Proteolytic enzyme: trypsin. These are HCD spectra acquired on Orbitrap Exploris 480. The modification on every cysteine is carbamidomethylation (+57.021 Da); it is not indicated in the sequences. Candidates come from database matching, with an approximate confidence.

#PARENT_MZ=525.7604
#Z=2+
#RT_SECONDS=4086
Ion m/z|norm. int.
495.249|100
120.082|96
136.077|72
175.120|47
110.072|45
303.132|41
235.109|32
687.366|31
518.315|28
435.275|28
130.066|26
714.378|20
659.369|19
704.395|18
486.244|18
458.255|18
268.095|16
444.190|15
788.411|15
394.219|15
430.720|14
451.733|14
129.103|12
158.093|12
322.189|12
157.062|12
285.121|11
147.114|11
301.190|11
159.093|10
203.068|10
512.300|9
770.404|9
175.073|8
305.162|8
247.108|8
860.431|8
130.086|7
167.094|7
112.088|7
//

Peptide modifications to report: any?
None.

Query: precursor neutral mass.
That works out to 1049.506 Da: (m/z − 1.00728) × 2.

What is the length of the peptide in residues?
Number of residues: 8.

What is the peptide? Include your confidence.
- DFEFSHIR: good

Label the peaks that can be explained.
120.082 → imm. F
175.120 → y1
110.072 → imm. H
235.109 → a2
659.369 → y5
788.411 → y6
158.093 → y1-NH3
512.300 → y4
770.404 → y6-H2O
112.088 → imm. R-NH3

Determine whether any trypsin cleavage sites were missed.
There are none.

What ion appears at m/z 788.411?
The signal at m/z 788.411 is annotated y6: the last 6 residues (EFSHIR), charge 1+.

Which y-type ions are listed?
y1, y4, y5 and y6.